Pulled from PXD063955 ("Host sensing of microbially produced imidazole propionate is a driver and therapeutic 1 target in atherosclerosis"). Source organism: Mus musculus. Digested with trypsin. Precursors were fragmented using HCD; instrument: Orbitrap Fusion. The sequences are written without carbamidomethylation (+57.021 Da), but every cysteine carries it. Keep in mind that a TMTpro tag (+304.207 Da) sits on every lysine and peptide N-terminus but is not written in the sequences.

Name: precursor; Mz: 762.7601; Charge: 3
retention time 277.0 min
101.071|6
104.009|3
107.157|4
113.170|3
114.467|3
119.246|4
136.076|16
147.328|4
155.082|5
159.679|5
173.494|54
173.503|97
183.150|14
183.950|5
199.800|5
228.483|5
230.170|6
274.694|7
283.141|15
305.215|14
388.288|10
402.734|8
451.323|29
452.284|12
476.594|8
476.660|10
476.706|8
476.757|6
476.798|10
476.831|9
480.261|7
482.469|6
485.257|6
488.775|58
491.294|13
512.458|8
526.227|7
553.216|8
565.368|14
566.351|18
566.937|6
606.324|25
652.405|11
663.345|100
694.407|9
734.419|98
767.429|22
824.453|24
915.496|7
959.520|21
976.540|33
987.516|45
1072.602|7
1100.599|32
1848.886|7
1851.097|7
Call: FLSN[Deamidated]GYIPIPGQQDK [high, 99%]
Chemical formula: C93[13C]14H166N20[15N]4O30
Calculated monoisotopic mass: 2285.2553 Da
Precursor mass error: +1.4 ppm
Cleavages seen: 11 of 14
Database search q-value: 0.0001
From protein: Myosin-10 (Myh10, Q61879)
Position in protein: 309-323
Protein's organism: Mus musculus
Measured neutral mass: 2285.258 Da
What each peak is:
101.071|6 <imm Q>
104.009|3 <?>
107.157|4 <?>
113.170|3 <?>
114.467|3 <?>
119.246|4 <?>
136.076|16 <imm Y>
147.328|4 <?>
155.082|5 <?>
159.679|5 <?>
173.494|54 <?>
173.503|97 <?>
183.150|14 <?>
183.950|5 <?>
199.800|5 <?>
228.483|5 <?>
230.170|6 <?>
274.694|7 <?>
283.141|15 <int. PGQ>
305.215|14 <intact tag>
388.288|10 <?>
402.734|8 <y4-H2O²⁺>
451.323|29 <y1>
452.284|12 <b1>
476.594|8 <?>
476.660|10 <?>
476.706|8 <?>
476.757|6 <?>
476.798|10 <?>
476.831|9 <?>
480.261|7 <y6-NH3²⁺>
482.469|6 <?>
485.257|6 <?>
488.775|58 <y6²⁺>
491.294|13 <?>
512.458|8 <?>
526.227|7 <int. PGQQD>
553.216|8 <?>
565.368|14 <b2>
566.351|18 <y2>
566.937|6 <?>
606.324|25 <?>
652.405|11 <b3>
663.345|100 <?>
694.407|9 <y3>
734.419|98 <?>
767.429|22 <b4>
824.453|24 <b5>
915.496|7 <?>
959.520|21 <y6-NH3>
976.540|33 <y6>
987.516|45 <b6>
1072.602|7 <y7-NH3>
1100.599|32 <b7>
1848.886|7 <?>
1851.097|7 <?>